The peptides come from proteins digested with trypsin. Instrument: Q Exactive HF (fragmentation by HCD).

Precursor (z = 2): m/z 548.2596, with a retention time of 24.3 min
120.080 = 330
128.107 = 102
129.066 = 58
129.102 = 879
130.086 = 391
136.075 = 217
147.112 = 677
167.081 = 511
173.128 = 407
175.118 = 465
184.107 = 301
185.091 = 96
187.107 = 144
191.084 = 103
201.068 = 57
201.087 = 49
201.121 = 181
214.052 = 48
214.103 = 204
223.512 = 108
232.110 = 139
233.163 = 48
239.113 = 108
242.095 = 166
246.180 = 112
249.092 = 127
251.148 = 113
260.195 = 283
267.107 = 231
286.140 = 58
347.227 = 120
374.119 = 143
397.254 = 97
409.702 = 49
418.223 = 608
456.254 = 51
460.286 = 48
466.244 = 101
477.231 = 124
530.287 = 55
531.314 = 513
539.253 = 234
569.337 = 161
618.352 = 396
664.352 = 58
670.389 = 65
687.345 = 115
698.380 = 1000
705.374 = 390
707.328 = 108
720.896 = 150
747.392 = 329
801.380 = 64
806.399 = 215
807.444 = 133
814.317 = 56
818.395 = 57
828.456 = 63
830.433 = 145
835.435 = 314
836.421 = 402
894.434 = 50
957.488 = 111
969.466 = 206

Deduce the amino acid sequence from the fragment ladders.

Precursor (2+) at m/z 548.2596: neutral mass 1094.505 Da.

Stepping through the y ions from the C-terminus, beginning from water plus a proton (19.018):
y1 147.112: +128.094 = K
y2 246.180: +99.068 = V
y3 347.227: +101.047 = T
y5 531.314: +184.087 = a gap (could be P + S, in either order)
y7 705.374: +174.060 = perhaps S + S
y8 836.421: +131.047 = M
MH+ minus the last y ion: 259.09 = a gap (could be C(+57.02) + V, or M + Q, in either order)

Sequence with mass gaps: [gap 259.09]M[gap 174.060][gap 184.087]TVK.

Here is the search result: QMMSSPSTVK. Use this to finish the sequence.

The gap of 259.09 is QM, calculated 259.099.
The gap of 174.060 is SS, calculated 174.064.
The gap of 184.087 is PS, calculated 184.085.
Peptide mass: 1094.510 Da (calculated).

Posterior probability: 0.99
Assignments: 129.102 y(1)-H2O | 147.112 y(1) | 531.314 y(5) | 836.421 y(8) | 130.086 y(1)-NH3 | 705.374 y(7) | 539.253 parent-H2O^2+ | 242.095 b(2)-H2O | 374.119 b(3)-NH3 | 232.110 a(2) | 347.227 y(3) | 246.180 y(2) | 286.140 internal PST | 818.395 y(8)-H2O | 409.702 y(8)-H2O^2+